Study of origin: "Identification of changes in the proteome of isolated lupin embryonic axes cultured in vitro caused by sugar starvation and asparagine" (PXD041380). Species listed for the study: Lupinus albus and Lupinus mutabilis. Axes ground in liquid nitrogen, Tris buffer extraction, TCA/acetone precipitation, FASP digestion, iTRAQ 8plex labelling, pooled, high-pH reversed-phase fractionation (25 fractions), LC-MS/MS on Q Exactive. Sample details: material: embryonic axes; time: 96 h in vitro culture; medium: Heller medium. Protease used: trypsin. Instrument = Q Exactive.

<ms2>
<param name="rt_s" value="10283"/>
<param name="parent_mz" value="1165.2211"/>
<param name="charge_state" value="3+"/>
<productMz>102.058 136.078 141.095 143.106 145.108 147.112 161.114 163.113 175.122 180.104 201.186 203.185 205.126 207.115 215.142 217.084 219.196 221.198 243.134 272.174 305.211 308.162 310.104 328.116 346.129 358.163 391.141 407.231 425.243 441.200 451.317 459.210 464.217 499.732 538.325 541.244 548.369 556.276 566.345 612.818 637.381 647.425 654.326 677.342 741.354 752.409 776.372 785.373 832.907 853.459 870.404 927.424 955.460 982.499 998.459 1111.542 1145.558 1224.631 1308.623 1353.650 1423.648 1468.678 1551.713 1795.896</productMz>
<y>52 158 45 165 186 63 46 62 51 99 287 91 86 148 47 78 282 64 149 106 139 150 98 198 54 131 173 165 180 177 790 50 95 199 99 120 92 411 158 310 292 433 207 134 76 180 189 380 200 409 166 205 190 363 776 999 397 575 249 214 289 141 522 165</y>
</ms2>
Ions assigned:
451.317 y1 +K(itraq8)
566.345 y2 +D
637.381 y3 +A
752.409 y4 +D
853.459 y5 +T
982.499 y6 +E
1145.558 y7 +Y
1308.623 y8 +Y
1423.648 y9 +D
1551.713 y11 +GA
776.372 y11 2+
541.244 b2 +(itraq8)-SC(mmts)
654.326 b3 +I
741.354 b4 +S
870.404 b5 +E
927.424 b6 +G
998.459 b7 +A
1111.542 b8 +I
1224.631 b9 +I
1353.650 b10 +E
1468.678 b11 +D
1795.896 b14 +TLL
243.134 internal-IE
358.163 internal-IED
459.210 internal-IEDT
136.078 immonium Y
305.211 whole tag
Candidate sequences:
- (itraq8)-SC(mmts)ISEGAIIEDTLLM(ox)GADYYETDADK(itraq8) - secure, 99%
Precursor mass error: -0.9 ppm; Cleavages seen: 21 of 25; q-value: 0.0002